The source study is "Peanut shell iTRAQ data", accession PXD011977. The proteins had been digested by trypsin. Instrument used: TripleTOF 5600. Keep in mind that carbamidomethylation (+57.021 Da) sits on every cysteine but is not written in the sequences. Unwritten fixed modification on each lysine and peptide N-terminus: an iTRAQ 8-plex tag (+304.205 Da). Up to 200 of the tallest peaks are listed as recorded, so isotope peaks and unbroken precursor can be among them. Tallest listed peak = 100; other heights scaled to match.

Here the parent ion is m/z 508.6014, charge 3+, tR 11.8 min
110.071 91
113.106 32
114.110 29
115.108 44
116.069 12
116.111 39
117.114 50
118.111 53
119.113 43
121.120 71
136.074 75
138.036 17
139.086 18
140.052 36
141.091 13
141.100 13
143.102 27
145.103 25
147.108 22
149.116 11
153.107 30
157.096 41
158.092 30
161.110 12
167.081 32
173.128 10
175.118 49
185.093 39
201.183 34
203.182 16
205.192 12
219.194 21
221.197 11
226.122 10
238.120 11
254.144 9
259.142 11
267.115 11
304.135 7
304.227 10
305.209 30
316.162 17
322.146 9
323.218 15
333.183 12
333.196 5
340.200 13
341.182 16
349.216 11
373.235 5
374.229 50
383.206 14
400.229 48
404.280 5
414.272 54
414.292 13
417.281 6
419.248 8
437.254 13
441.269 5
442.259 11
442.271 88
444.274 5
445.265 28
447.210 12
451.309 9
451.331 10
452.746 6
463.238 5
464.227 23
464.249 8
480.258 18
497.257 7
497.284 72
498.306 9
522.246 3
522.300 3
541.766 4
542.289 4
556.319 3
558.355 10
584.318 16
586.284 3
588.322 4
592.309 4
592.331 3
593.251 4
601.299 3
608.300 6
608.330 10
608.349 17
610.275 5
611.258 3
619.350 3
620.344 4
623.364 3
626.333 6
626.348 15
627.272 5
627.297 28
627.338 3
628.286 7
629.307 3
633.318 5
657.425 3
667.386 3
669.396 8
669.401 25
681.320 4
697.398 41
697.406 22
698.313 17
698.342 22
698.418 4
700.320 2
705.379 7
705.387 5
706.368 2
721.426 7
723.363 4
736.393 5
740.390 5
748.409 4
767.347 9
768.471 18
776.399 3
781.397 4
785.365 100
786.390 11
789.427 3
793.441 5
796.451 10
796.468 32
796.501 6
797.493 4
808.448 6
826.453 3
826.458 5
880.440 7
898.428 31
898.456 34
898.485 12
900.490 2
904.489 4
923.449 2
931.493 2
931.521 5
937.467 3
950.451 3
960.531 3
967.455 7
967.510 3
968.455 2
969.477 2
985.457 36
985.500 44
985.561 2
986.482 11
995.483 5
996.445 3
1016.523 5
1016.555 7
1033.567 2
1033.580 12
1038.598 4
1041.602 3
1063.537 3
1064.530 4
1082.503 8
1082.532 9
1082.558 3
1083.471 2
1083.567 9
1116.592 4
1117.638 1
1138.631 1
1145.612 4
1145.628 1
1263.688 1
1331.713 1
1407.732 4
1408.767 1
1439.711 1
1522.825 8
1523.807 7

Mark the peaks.
110.071 -> imm(H), 113.106 -> reporter, 114.110 -> reporter, 115.108 -> reporter, 116.111 -> reporter, 117.114 -> reporter, 118.111 -> reporter, 119.113 -> reporter, 121.120 -> reporter, 136.074 -> imm(Y), 158.092 -> y_1-NH3, 175.118 -> y_1, 259.142 -> y_2-NH3, 316.162 -> y_3-NH3, 333.183 -> y_3, 414.272 -> a_1, 442.271 -> b_1, 447.210 -> y_4-NH3, 464.227 -> y_4, 541.766 -> y_10^2+, 608.349 -> b_3-H2O, 610.275 -> y_5-NH3, 626.348 -> b_3, 627.297 -> y_5, 698.342 -> y_6, 721.426 -> b_4-H2O, 767.347 -> y_7-H2O, 785.365 -> y_7, 808.448 -> b_5-H2O, 826.458 -> b_5, 880.440 -> y_8-H2O, 898.456 -> y_8, 967.455 -> y_9-H2O, 968.455 -> y_9-H2O isotope, 1064.530 -> y_10-H2O, 1082.532 -> y_10

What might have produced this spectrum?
{"HPSLSAYMGTR": "confident, 99%"}

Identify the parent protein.
allantoinase (Ahy_A10g051072, A0A445BBF5), residues 474 to 484 (shared; other genes: 1).

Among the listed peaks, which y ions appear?
y1, y3, y4, y5, y6, y7, y8 and y10.

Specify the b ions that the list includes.
b1, b3 and b5.